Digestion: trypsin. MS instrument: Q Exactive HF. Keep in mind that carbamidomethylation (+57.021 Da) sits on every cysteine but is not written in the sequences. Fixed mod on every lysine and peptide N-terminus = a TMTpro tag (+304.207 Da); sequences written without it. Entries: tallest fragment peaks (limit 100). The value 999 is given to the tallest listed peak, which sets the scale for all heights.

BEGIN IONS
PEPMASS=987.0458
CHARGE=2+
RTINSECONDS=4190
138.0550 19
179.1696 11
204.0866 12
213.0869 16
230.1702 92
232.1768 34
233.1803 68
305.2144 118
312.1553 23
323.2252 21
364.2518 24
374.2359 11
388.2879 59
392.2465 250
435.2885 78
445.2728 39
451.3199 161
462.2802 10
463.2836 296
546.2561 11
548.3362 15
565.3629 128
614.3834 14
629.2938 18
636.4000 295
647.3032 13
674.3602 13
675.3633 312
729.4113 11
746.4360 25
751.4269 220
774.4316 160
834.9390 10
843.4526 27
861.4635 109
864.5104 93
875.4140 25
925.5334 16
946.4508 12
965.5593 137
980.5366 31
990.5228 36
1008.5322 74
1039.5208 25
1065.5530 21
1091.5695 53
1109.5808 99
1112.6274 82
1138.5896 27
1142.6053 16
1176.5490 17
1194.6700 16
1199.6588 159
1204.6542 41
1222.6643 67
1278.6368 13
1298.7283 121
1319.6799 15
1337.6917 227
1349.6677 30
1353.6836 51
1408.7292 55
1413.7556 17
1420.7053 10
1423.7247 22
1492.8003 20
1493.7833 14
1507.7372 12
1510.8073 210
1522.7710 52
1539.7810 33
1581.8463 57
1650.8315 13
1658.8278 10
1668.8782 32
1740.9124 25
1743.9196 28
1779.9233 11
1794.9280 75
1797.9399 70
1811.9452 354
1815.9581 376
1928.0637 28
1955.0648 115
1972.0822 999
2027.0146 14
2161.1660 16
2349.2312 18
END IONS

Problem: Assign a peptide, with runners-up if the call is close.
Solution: {"SAPDVSFTIDANK": "99%"}

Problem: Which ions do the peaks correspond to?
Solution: 213.0869 (internal-PD), 305.2144 (tag ion), 312.1553 (internal-PDV), 364.2518 (a1), 392.2465 (b1), 435.2885 (a2), 445.2728 (b2-H2O), 451.3199 (y1), 463.2836 (b2), 546.2561 (internal-PDVSF), 548.3362 (y2-NH3), 565.3629 (y2), 636.4000 (y3), 647.3032 (internal-PDVSFT), 675.3633 (b4), 746.4360 (a5), 751.4269 (y4), 774.4316 (b5), 843.4526 (b6-H2O), 861.4635 (b6), 864.5104 (y5), 965.5593 (y6), 980.5366 (a7), 990.5228 (b7-H2O), 1008.5322 (b7), 1091.5695 (b8-H2O), 1109.5808 (b8), 1112.6274 (y7), 1194.6700 (a9), 1199.6588 (y8), 1204.6542 (b9-H2O), 1222.6643 (b9), 1298.7283 (y9), 1319.6799 (b10-H2O), 1337.6917 (b10), 1408.7292 (b11), 1413.7556 (y10), 1492.8003 (y11-H2O), 1493.7833 (y11-NH3), 1510.8073 (y11), 1522.7710 (b12), 1581.8463 (y12)

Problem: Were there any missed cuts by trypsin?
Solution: Zero missed sites.

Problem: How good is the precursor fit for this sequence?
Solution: Theoretical m/z = 987.0454, thus error = +0.4 ppm.